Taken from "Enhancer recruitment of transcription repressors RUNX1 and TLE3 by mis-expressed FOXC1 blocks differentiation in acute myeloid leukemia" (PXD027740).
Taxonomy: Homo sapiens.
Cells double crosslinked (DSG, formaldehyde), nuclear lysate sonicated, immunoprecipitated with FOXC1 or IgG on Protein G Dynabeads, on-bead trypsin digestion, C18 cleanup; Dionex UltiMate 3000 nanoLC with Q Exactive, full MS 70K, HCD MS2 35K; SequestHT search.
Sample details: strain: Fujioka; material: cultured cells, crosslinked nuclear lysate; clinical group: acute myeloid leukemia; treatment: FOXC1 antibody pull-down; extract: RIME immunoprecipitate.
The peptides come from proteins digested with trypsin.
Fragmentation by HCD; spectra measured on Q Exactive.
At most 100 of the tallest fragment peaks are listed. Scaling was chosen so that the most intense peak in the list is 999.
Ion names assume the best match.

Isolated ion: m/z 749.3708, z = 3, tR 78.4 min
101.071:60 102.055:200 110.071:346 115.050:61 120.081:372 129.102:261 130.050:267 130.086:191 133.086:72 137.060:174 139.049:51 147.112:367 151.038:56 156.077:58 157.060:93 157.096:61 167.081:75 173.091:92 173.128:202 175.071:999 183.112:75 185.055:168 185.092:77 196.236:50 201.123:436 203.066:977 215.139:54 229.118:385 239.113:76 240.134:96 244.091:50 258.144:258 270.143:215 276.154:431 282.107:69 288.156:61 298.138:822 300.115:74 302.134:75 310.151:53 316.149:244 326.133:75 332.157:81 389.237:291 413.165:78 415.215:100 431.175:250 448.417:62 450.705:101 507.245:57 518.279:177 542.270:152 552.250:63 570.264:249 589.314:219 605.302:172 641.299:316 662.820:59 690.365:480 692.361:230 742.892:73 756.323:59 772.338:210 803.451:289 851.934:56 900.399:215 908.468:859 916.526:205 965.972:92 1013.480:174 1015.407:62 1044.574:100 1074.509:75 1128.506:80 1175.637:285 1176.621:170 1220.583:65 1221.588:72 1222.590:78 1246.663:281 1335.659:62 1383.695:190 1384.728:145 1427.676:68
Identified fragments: 147.112 y1 +K, 276.154 y2 +E, 389.237 y3 +I, 518.279 y4 +E, 589.314 y5 +A, 690.365 y6 +T, 803.451 y7 +L, 916.526 y8 +L, 1044.574 y9 +Q, 1175.637 y10 +M, 1246.663 y11 +A, 692.361 y12(2+) +H, 742.892 y13(2+) +T, 908.468 y16(2+) +PSF, 965.972 y17(2+) +D, 203.066 b2 +DS, 316.149 b3 +L, 431.175 b4 +D, 129.102 y1-H2O, 130.086 y1-NH3, 258.144 y2-H2O, 185.055 b2-H2O, 298.138 b3-H2O, 413.165 b4-H2O, 175.071 a2, 288.156 a3, 157.096 int(PS-CO), 167.081 int(PS-H2O), 173.091 int(TA), 173.128 int(SL-CO), 183.112 int(SL-H2O), 185.092 int(PS), 201.123 int(SL), 215.139 int(LT), 229.118 int(LD), 239.113 int(TH), 282.107 int(DPS-H2O), 300.115 int(DPS), 302.134 int(TAE), 310.151 int(THA), 332.157 int(PSF), 415.215 int(LTAE), 570.264 int(PSFTH), 641.299 int(PSFTHA), 101.071 Imm-Q, 102.055 Imm-E, 110.071 Imm-H, 120.081 Imm-F
Ranking: {"DSLDPSFTHAMQLLTAEIEK": "confident"}
Formula: C98H156N24O34S
Calculated mass: 2245.0936 Da
Intensity explained: 76%
Bonds covered: 16 of 19
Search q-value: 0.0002
Source protein: KH domain-containing, RNA-binding, signal transduction-associated protein 1 (KHDRBS1, Q07666)
Position in protein: 112-131